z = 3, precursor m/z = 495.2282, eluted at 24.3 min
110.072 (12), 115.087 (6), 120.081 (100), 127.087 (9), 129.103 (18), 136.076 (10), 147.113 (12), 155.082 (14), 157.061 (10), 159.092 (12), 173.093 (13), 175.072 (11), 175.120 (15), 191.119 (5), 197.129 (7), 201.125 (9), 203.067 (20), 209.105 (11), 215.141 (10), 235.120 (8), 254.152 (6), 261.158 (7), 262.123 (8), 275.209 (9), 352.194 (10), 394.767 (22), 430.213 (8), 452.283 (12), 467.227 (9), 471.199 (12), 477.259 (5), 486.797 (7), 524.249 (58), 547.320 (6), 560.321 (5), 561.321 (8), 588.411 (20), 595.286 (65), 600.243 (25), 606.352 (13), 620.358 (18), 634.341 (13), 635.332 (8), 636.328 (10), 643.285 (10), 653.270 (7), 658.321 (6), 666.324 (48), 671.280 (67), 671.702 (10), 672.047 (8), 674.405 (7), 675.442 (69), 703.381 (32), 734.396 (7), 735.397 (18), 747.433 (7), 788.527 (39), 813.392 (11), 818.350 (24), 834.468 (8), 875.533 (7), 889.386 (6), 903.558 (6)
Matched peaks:
  175.12 y1
  467.23 y3
  524.25 y4
  595.29 y5
  666.32 y6
  813.39 y7
  209.11 b2
  471.20 b4
  600.24 b5
  671.28 b6
  818.35 b7
  889.39 b8
  653.27 b6-H2O
  643.29 a6
  110.07 imm(H)
  120.08 imm(F)
  136.08 imm(Y)
First choice: HAFDEAFAAGYER 0.99
Molecular formula: C67H90N18O21
Calculated mass: 1482.6528 Da
Precursor mass error: +6.7 ppm
Matched intensity: 46%
Cleavages seen: 9 of 12
From protein: Glycosyltransferase (DVU_1891, Q72AU9)
Protein positions: 101-113
Observed mass: 1482.663 Da
Order not shown by the fragments: H1-A2, F3-D4, Y11-E12

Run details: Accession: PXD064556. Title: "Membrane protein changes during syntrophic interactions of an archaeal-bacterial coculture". Organisms in this study: Nitratidesulfovibrio vulgaris str. Hildenborough and Methanococcus maripaludis S2. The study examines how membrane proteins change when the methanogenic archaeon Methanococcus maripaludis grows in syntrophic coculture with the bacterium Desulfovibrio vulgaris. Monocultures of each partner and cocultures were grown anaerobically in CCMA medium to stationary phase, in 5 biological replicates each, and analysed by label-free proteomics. Experimental condition: material: whole cells; medium: CCMA medium, anaerobic, 37 °C; time: stationary phase. Digestion was done with trypsin. Spectra were acquired by HCD fragmentation; the instrument was Orbitrap Exploris 480.